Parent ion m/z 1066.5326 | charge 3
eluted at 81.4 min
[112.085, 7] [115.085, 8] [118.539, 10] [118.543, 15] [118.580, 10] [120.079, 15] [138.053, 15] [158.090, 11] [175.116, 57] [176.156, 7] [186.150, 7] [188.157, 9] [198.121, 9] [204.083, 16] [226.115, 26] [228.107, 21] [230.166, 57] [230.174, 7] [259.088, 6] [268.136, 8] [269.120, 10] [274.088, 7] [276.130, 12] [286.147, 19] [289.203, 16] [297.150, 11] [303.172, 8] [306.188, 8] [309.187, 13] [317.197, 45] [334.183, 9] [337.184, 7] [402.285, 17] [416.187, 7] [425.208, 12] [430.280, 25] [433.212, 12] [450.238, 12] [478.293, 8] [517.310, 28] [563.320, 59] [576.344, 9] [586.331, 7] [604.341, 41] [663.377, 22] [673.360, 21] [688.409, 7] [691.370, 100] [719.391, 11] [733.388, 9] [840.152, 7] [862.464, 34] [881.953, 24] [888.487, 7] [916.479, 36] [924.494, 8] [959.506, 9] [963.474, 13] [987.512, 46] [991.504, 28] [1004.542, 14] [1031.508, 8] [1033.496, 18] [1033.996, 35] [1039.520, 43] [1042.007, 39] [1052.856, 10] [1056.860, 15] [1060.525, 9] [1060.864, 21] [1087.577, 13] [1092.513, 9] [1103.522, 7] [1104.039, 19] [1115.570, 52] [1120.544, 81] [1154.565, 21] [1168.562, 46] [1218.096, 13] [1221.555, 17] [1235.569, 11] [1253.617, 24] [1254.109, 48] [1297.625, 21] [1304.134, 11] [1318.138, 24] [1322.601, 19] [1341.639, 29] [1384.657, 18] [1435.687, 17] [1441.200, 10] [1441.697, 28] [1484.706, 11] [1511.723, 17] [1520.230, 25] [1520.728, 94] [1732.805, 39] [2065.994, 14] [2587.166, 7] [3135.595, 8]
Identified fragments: 175.116 y1 +R | 303.172 y2 +Q | 450.238 y3 +F | 563.320 y4 +L | 862.464 y7 +VAE | 991.504 y8 +E | 1120.544 y9 +E | 1235.569 y10 +D | 1322.601 y11 +S | 1435.687 y12 +L | 1732.805 y15 +PAE | 1042.007 y18++ +PPR | 1254.109 y22++ | 1297.625 y23++ +S | 1384.657 y25++ +SS | 1441.200 y26++ +L | 317.197 b1 +[TMT6plex]-S | 430.280 b2 +L | 517.310 b3 +S | 604.341 b4 +S | 691.370 b5 +S | 916.479 b7 +PQ | 987.512 b8 +A | 1115.570 b9 +Q | 733.388 b12++ +PPR | 881.953 b15++ +PAE | 1039.520 b18++ +LSD | 1104.039 b19++ +E | 1168.562 b20++ +E | 1218.096 b21++ +V | 1253.617 b22++ +A | 1318.138 b23++ +E | 158.090 y1-NH3 | 286.147 y2-NH3 | 433.212 y3-NH3 | 1103.522 y9-NH3 | 2065.994 y18-NH3 | 1033.496 y18-NH3++ | 586.331 b4-H2O | 673.360 b5-H2O | 289.203 a1 | 402.285 a2 | 576.344 a4 | 663.377 a5 | 888.487 a7 | 1087.577 a9 | 1060.525 parent-H2O+++ | 198.121 internal PQ-CO | 226.115 internal PQ | 259.088 internal EE | 276.130 internal FQ | 297.150 internal PQA | 425.208 internal PQAQ | 112.085 imm R-NH3 | 120.079 imm F | 230.166 cleaved tag | 1033.996 y18-NH3++ 13C | 1060.864 parent-H2O+++ 13C | 1441.697 y26++ 13C
Putative peptide: [TMT6plex]-SLSSSPQAQPPRPAELSDEEVAELFQR (prob. 99%)
Mods: a TMT 6/10/11-plex tag on the N-terminus; Theoretical neutral mass: 3196.6203 Da; Error: -13.9 ppm; Cleavages seen: 21 of 26; Protein match: GRIP1-associated protein 1 (Gripap1, Q8VD04); Position in protein: 653-679; Residues whose order the peaks leave open: P6-Q7, P10-R12, P13-E15

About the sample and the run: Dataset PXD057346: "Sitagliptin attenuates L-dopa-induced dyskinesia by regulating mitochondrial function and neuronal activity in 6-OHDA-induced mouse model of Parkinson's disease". Derived from Mus musculus. Conditions of this sample: run type: fraction series; material: striatum; mixed conditions: vehicle + L-dopa and sitagliptin + L-dopa; fraction: fraction 11. Peptides were generated by digestion with trypsin. The spectra come from Orbitrap Exploris 240, and fragmentation was by HCD.